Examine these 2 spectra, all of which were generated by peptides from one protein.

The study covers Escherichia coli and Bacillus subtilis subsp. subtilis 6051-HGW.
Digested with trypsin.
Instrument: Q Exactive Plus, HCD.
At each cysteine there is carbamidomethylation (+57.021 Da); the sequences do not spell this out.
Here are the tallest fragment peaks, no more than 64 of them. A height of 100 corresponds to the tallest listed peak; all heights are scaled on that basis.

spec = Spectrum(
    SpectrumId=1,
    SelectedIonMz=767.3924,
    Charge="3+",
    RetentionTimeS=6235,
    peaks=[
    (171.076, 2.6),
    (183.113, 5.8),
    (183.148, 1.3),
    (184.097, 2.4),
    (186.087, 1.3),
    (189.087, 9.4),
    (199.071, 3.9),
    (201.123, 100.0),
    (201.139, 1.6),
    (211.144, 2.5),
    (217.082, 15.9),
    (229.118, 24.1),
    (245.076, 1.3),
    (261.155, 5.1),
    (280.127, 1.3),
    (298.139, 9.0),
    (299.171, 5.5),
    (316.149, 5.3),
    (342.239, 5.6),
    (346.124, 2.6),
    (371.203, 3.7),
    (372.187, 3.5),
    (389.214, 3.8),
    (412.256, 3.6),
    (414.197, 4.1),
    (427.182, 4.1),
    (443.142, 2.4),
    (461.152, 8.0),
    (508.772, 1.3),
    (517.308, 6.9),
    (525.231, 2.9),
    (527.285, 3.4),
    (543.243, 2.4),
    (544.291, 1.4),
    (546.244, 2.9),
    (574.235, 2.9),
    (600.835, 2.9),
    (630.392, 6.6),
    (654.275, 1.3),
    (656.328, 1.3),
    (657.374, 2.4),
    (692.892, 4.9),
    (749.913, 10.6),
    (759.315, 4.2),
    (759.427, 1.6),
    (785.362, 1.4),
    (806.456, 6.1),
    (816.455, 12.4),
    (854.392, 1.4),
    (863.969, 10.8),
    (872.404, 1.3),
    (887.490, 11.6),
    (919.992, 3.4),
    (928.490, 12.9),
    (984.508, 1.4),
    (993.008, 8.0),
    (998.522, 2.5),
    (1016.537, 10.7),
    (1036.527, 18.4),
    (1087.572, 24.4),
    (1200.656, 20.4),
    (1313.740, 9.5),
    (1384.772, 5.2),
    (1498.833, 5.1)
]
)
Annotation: 261.155: y_2 | 389.214: y_3 | 517.308: y_4 | 630.392: y_5 | 759.427: y_6 | 816.455: y_7 | 887.490: y_8 | 1016.537: y_9 | 508.772: y_9 2+ | 1087.572: y_10 | 544.291: y_10 2+ | 1200.656: y_11 | 600.835: y_11 2+ | 1313.740: y_12 | 657.374: y_12 2+ | 1384.772: y_13 | 692.892: y_13 2+ | 1498.833: y_14 | 749.913: y_14 2+ | 806.456: y_15 2+ | 863.969: y_16 2+ | 928.490: y_17 2+ | 993.008: y_18 2+ | 1036.527: y_19 2+ | 229.118: b_2 | 316.149: b_3 | 574.235: b_5 | 371.203: y_3-H2O | 372.187: y_3-NH3 | 998.522: y_9-H2O | 298.139: b_3-H2O | 427.182: b_4-H2O | 201.123: a_2 | 186.087: internal NA | 189.087: internal SE-CO | 199.071: internal SE-H2O | 217.082: internal SE | 245.076: internal ED | 299.171: internal INA | 346.124: internal SEE | 412.256: internal INAL | 414.197: internal DINA | 461.152: internal SEED
Call: DLSEEDINALLAEAGELKQNK (0.99)

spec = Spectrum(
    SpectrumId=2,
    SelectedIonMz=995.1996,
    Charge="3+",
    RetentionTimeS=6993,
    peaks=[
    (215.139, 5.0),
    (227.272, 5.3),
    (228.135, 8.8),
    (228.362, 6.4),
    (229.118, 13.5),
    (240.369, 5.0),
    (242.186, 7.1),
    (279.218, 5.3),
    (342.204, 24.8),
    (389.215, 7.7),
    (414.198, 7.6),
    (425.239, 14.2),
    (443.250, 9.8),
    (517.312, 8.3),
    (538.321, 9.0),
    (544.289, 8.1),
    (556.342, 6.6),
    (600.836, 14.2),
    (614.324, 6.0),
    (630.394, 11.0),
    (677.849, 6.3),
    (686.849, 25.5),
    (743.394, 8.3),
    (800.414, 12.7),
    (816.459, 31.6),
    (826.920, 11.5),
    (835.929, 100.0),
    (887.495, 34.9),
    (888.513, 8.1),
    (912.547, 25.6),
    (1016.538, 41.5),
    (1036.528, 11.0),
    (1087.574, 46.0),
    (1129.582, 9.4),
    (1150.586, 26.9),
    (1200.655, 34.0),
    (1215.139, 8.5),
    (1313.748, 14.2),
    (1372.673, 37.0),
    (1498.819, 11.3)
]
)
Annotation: 389.215: y_3 | 517.312: y_4 | 630.394: y_5 | 816.459: y_7 | 887.495: y_8 | 1016.538: y_9 | 1087.574: y_10 | 544.289: y_10 2+ | 1200.655: y_11 | 600.836: y_11 2+ | 1313.748: y_12 | 1498.819: y_14 | 1036.528: y_19 2+ | 1150.586: y_21 2+ | 229.118: b_2 | 342.204: b_3 | 443.250: b_4 | 556.342: b_5 | 912.547: b_8 | 1372.673: b_12 | 686.849: b_12 2+ | 743.394: b_13 2+ | 800.414: b_14 2+ | 835.929: b_15 2+ | 425.239: b_4-H2O | 538.321: b_5-H2O | 677.849: b_12-H2O 2+ | 826.920: b_15-H2O 2+ | 215.139: internal LT | 228.135: internal IN | 242.186: internal LK | 414.198: internal DINA
Call: DLLTLKDLSEEDINALLAEAGELKQNK (0.99)

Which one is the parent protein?
Ornithine carbamoyltransferase (argF, P18186, Bacillus subtilis).

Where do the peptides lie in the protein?
DLLTLKDLSEEDINALLAEAGELKQNK (13-39), DLSEEDINALLAEAGELKQNK (19-39).

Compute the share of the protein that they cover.
The covered part amounts to 27 of 319 residues (8%).